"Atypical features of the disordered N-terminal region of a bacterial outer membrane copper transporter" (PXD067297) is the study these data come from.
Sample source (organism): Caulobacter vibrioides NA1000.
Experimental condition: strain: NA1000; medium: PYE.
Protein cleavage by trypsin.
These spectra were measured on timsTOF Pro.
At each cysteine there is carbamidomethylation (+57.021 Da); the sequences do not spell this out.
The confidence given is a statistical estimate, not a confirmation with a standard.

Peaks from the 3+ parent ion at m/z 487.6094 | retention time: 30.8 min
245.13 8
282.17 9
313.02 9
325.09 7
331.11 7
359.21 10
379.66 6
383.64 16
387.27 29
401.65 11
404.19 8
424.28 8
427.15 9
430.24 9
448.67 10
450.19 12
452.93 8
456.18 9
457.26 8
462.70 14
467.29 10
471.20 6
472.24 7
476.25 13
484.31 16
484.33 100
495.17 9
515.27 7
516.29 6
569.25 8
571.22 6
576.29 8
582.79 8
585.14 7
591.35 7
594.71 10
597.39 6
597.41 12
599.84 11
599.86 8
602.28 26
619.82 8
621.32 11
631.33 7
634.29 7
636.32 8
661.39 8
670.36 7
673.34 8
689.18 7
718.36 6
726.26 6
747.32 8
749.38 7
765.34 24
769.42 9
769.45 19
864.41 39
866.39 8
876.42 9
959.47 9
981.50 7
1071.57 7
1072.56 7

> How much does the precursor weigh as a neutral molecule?
From (m/z − 1.00728) × 3 we get 1459.806 Da.

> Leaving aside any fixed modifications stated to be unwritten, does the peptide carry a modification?
No modifications to list.

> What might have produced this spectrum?
VYKTEAGDLPVLR
Confidence: 99%

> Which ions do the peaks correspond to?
{"484.33": "y4", "864.41": "b8", "387.27": "y3", "769.45": "y7", "597.41": "y5", "599.84": "y11++", "621.32": "b5", "467.29": "y4-NH3", "959.47": "b9-H2O", "245.13": "b2-H2O", "749.38": "b7"}

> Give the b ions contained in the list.
b5, b7 and b8.

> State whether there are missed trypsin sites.
It contains 1, located after K3.